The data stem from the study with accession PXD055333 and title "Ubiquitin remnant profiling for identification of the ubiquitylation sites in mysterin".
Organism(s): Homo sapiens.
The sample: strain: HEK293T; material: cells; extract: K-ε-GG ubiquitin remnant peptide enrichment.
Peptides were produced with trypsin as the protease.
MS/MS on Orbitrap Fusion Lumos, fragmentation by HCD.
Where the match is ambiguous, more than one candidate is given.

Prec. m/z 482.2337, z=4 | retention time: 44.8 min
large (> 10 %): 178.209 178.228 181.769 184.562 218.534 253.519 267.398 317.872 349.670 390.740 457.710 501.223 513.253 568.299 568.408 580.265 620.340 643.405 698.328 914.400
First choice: K(+114.04)YTLFSASSEGQNHSR (very likely, 90%)
Modifications: a diglycine remnant of ubiquitin on K1 | Chemical formula: C81H124N26O29 | Calculated monoisotopic mass: 1924.9028 Da | Error: +1.5 ppm | Intensity explained: 47% | Backbone bonds with an ion: 6 of 15 | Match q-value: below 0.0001 | Protein: Gem-associated protein 5 (GEMIN5, Q8TEQ6) | Precursor neutral mass: 1924.906 Da | Residues whose order the peaks leave open: K1-L4, S6-A7, S9-E10, G11-Q12, N13-R16
Annotation: 501.223 -> y9 2+; 620.340 -> b4; 580.265 -> y11 2+; 698.328 -> y6; 914.400 -> y8; 457.710 -> y8 2+; 513.253 -> y4; 349.670 -> y6 2+